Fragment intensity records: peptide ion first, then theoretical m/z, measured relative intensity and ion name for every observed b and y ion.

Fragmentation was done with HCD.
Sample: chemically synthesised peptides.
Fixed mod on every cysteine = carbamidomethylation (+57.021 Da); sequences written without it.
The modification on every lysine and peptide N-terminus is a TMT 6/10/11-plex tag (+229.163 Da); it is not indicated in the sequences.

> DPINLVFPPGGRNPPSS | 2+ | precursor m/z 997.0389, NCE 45
193.082	2	y2
290.135	15	y3
345.197	100	b1
387.187	37	y4
442.250	16	b2
555.334	13	b3
669.377	47	b4
771.374	2	y8
782.461	26	b5
868.427	5	y9
881.529	13	b6
965.480	16	y10
1028.598	4	b7
1112.548	6	y11
1211.617	3	y12
1324.701	2	y13
1438.744	2	y14
1648.881	5	y16

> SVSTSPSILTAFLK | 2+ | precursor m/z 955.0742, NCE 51
317.202	100	b1
376.276	25	y1
416.271	42	b2
489.360	9	y2
503.303	45	b3
604.350	24	b4
636.428	5	y3
691.382	24	b5
707.465	2	y4
808.513	2	y5
875.467	12	b7
988.551	2	b8

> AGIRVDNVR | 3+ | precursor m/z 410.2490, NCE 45
175.119	100	y1
274.187	10	y2
301.207	34	b1
314.211	18	b4^2+
358.229	92	b2
363.745	3	b5^2+
388.230	44	y3
421.258	35	b6^2+
464.770	4	y8^2+
471.313	22	b3
478.280	7	b7^2+
503.257	21	y4
602.326	17	y5

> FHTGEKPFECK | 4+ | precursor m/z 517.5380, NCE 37
257.652	39	b2^2+
268.657	6	y2^2+
308.176	25	b3^2+
336.687	19	b4^2+
376.276	66	y1
377.239	45	b1
386.894	63	b6^3+
401.208	37	b5^2+
406.712	3	y4^2+
419.245	13	b7^3+
455.239	24	y5^2+
468.268	7	b8^3+
511.282	7	b9^3+
514.298	59	b2
536.306	100	y2
579.837	84	b6^2+
615.345	4	b3
633.868	32	y6^2+
665.349	76	y3
672.367	6	b4
698.389	17	y7^2+
701.898	7	b8^2+
726.900	51	y8^2+
766.419	8	b9^2+
777.424	18	y9^2+
801.409	17	b5
812.417	45	y4
909.470	61	y5

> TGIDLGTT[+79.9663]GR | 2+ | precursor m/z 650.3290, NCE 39
175.119	24	y1
232.140	33	y2
331.218	14	b1
388.239	14	b2
501.323	13	b3
616.350	100	b4
684.308	1	y6
729.434	11	b5
786.456	17	b6
887.504	3	b7

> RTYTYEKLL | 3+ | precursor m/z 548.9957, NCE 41
132.102	12	y1
193.639	13	b1^2+
244.163	13	b2^2+
245.186	21	y2
325.695	10	b3^2+
376.219	9	b4^2+
386.271	37	b1
457.750	22	b5^2+
522.272	70	b6^2+
602.444	80	y3
650.382	48	b3
700.901	21	b7^2+
731.486	73	y4
751.430	35	b4
894.550	45	y5
914.493	29	b5
1043.536	100	b6

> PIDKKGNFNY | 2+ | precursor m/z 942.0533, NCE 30
440.307	21	b2
555.334	96	b3
635.429	36	b5^2+
663.939	13	b6^2+
664.890	100	y7^2+
720.961	51	b7^2+
722.403	6	y8^2+
794.495	40	b8^2+
851.516	81	b9^2+
912.592	10	b4
971.515	12	y6
1328.773	32	y7
1443.800	8	y8

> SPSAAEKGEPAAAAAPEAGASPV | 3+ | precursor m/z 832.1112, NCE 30
215.139	69	y2
302.171	13	y3
317.202	3	b1
501.267	2	y6
565.335	2	b7^2+
643.361	3	b5
658.367	15	b9^2+
727.362	3	y8
742.411	5	b11^2+
772.404	2	b6
777.930	11	b12^2+
813.449	19	b13^2+
848.967	40	b14^2+
884.486	100	b15^2+
997.523	13	y20^2+
1033.052	7	b18^2+
1061.563	10	b19^2+
1097.081	14	b20^2+
1140.597	19	b21^2+
1315.726	3	b9
1767.964	1	b15

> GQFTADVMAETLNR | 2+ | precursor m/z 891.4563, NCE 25
175.119	30	y1
287.192	19	b1
289.162	6	y2
402.246	4	y3
415.250	36	b2
503.294	47	y4
562.319	22	b3
632.336	6	y5
663.366	17	b4
703.373	11	y6
734.403	13	b5
834.414	13	y7
849.430	100	b6
933.482	71	y8
948.499	18	b7
1048.509	8	y9
1079.539	12	b8
1119.546	9	y10
1150.576	6	b9
1220.594	8	y11
1279.619	13	b10
1367.662	7	y12
1607.794	3	b13

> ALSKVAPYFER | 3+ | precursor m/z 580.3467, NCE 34
175.119	82	y1
301.207	16	b1
304.162	3	y2
356.177	1	y5^2+
414.291	8	b2
429.794	22	b4^2+
451.230	3	y3
479.328	37	b5^2+
501.323	4	b3
514.847	100	b6^2+
563.373	6	b7^2+
614.293	2	y4
619.858	4	y8^2+
644.905	52	b8^2+
663.374	12	y9^2+
711.346	16	y5
718.439	21	b9^2+
719.916	16	y10^2+
782.961	40	b10^2+
881.452	4	y7
1028.687	2	b6

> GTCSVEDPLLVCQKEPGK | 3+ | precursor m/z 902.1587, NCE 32
287.192	5	b1
376.276	9	y1
388.239	5	b2
433.297	3	y2
508.829	7	y5^2+
530.350	67	y3
548.270	6	b3
572.858	7	y6^2+
635.302	8	b4
652.873	23	y7^2+
659.393	18	y4
702.408	13	y8^2+
734.370	10	b5
758.950	10	y9^2+
864.018	100	y11^2+
921.532	8	y12^2+
978.440	82	b7
986.053	5	y13^2+
1016.650	6	y5
1023.542	11	b14^2+
1075.493	2	b8
1079.103	3	y15^2+
1088.063	21	b15^2+
1144.709	2	y6
1159.118	2	y16^2+
1188.577	8	b9
1301.661	4	b10
1304.740	8	y7
1400.729	4	b11
1403.808	4	y8

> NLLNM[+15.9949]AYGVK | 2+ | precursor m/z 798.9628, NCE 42
344.213	100	b1
376.276	64	y1
457.297	68	b2
475.344	12	y2
532.366	33	y3
570.381	39	b3
684.424	34	b4
695.429	27	y4
766.466	18	y5
831.460	3	b5
902.497	12	b6